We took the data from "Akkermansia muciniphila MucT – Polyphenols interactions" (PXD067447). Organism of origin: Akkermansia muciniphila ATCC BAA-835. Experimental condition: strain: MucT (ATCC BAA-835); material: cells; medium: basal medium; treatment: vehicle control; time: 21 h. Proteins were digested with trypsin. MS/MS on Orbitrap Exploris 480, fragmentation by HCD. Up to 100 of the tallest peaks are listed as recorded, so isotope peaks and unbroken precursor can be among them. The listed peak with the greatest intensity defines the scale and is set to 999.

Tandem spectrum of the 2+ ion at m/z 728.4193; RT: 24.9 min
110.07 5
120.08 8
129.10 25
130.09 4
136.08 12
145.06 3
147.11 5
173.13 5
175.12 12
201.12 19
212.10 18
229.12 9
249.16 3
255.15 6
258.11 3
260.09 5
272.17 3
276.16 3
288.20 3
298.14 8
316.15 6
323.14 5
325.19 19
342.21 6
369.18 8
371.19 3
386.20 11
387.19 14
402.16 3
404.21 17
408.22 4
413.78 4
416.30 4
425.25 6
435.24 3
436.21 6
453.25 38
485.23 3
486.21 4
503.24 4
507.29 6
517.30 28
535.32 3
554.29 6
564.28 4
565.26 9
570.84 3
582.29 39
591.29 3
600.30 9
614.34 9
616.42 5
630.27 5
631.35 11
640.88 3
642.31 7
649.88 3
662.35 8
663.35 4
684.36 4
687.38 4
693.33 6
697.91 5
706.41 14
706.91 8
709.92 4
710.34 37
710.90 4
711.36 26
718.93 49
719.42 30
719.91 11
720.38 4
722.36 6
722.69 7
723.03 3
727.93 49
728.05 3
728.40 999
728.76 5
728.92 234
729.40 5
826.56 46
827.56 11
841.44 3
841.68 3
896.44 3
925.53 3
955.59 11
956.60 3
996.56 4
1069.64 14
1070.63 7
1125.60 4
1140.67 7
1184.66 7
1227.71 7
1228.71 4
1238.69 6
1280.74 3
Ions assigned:
- y1, 175.12
- y2, 288.20
- y3, 416.30
- y5, 616.42
- y7, 826.56
- y7 2+, 413.78
- y8, 955.59
- y9, 1069.64
- y9 2+, 535.32
- y10, 1140.67
- y10 2+, 570.84
- y11, 1227.71
- b2, 229.12
- b3, 316.15
- b4, 387.19
- b6, 630.27
- b3-H2O, 298.14
- b4-H2O, 369.18
- a2, 201.12
- precursor-NH3 2+, 719.91
- internal LSAN, 386.20
- internal SANE, 402.16
- y7 iso1, 827.56
- y8 iso1, 956.60
- y11 iso1, 1228.71
Possible peptides:
  DLSANEPITVKIR (high, 90%)
Calculated mass: 1454.8093 Da
Error: +10.1 ppm
Share of listed intensity explained: 11%
Bond coverage: 9 of 12
From protein: TPR repeat-containing protein (Amuc_1776, B2UMN8)
Position in protein: 296-308
Protein's organism: Akkermansia muciniphila
Neutral mass: 1454.824 Da